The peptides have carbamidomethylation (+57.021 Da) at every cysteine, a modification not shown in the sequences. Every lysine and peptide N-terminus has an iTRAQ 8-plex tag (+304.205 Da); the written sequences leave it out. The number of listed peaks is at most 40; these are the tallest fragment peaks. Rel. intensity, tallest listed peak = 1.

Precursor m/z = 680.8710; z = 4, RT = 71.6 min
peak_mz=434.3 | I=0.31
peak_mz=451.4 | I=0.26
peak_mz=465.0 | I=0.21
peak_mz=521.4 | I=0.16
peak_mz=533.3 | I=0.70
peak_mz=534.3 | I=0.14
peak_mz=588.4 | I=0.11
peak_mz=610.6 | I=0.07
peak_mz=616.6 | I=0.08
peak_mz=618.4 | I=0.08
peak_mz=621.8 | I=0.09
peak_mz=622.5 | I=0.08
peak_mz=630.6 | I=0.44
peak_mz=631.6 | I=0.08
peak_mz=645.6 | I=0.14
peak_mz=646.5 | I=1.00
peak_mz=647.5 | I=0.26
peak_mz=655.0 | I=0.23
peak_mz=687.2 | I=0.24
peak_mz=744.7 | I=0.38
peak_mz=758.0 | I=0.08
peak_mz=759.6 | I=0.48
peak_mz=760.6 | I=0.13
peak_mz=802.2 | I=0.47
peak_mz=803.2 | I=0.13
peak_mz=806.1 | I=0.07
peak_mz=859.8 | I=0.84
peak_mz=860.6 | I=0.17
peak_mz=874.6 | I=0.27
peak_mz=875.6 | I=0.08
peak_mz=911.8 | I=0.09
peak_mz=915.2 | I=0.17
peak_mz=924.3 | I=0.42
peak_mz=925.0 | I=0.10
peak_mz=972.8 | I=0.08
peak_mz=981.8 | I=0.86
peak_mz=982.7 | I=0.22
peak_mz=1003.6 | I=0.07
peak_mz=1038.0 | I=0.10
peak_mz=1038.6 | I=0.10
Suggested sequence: EVLLDEDDDLW(+31.99)IALRHK (good)
Modified residues: dioxidation on W11; Formula: C107[13C]14H194N30[15N]2O38; Monoisotopic mass: 2719.4642 Da; Precursor mass error: -3.4 ppm; Explained intensity: 86%; Source protein: Syntaxin-binding protein 1 (Stxbp1, P61765); Protein positions: 278-294
Annotated peaks:
b(1) 434.3
y(1) 451.4
y(5)^2 465.0
y(6)^2 521.4
b(2) 533.3
b(2) M+1 534.3
y(2) 588.4
y(12)^3 616.6
a(3) 618.4
y(7)^2 630.6
b(3) 646.5
b(3) M+1 647.5
y(13)^3 655.0
y(8)^2 687.2
y(9)^2 744.7
b(4) 759.6
b(4) M+1 760.6
y(10)^2 802.2
y(11)^2 859.8
b(5) 874.6
b(5) M+1 875.6
y(12)-H2O^2 915.2
y(12)^2 924.3
y(13)-H2O^2 972.8
y(13)^2 981.8
b(6) 1003.6
y(14)^2 1038.0

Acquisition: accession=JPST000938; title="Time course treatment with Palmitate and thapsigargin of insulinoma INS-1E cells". The specimen is from Rattus rattus. Sample details: material: INS-1E insulinoma cells; strain: INS-1E. Cleaved with trypsin. Fragmentation by CID; spectra measured on LTQ Orbitrap Velos. Fragment m/z values are accurate only to about 0.5.